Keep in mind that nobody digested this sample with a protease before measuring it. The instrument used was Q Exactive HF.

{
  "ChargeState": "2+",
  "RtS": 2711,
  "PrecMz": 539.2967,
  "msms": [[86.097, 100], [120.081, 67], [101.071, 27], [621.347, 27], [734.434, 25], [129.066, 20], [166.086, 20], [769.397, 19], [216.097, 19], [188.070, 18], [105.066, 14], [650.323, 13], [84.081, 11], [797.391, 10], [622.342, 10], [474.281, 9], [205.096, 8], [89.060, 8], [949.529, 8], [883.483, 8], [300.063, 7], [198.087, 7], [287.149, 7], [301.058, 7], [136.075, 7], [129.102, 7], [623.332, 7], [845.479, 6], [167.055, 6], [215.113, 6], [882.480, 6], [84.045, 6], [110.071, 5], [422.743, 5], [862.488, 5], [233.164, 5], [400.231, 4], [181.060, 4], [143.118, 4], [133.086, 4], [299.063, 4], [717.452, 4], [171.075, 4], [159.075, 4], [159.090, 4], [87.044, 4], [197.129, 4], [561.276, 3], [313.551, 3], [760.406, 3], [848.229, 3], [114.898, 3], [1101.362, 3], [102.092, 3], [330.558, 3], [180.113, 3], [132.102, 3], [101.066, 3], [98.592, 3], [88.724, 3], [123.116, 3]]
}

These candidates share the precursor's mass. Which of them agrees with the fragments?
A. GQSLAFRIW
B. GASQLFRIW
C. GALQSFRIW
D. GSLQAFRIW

Candidate B. Looking at matched b and y ions, we get 4 for A, 9 for B, 6 for C and 4 for D.

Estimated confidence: 0.99
Marked peaks:
- 205.096: y1
- 474.281: y3
- 621.347: y4
- 734.434: y5
- 862.488: y6
- 949.529: y7
- 129.066: b2
- 216.097: b3
- 760.406: b7
- 198.087: b3-H2O
- 101.071: a2
- 159.075: internal AS
- 84.045: immonium Q-NH3
- 86.097: immonium L/I
- 120.081: immonium F
- 159.090: immonium W